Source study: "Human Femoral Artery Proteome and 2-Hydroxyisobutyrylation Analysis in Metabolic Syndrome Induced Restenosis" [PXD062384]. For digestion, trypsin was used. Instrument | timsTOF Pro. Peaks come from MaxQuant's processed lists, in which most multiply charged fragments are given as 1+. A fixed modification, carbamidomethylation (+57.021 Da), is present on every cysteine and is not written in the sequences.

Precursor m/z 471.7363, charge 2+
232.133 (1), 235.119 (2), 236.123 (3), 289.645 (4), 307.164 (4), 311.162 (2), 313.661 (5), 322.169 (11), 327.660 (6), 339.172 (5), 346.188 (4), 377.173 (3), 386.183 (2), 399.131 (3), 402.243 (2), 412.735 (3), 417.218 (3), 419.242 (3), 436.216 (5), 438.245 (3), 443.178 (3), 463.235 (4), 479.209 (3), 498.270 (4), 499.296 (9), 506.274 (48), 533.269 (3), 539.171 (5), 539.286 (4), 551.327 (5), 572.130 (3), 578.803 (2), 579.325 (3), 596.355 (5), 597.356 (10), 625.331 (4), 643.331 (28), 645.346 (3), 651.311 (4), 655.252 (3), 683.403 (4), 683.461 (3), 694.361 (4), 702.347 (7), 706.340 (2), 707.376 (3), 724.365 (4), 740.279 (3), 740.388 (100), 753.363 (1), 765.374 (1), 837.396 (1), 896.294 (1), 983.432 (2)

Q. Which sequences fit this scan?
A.
1) AMPHSIMR (prob. 99%)

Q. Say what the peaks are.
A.
  419.242 y3
  506.274 y4
  643.331 y5
  322.169 y5²⁺
  740.388 y6
  436.216 y7²⁺
  313.661 y5-NH3²⁺
  235.119 internal PH

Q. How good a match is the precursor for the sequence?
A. The m/z should be 471.7360 in theory, so the error is +0.6 ppm.

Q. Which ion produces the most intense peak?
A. m/z 740.388 represents y6, namely the last 6 residues (PHSIMR), charge 1+.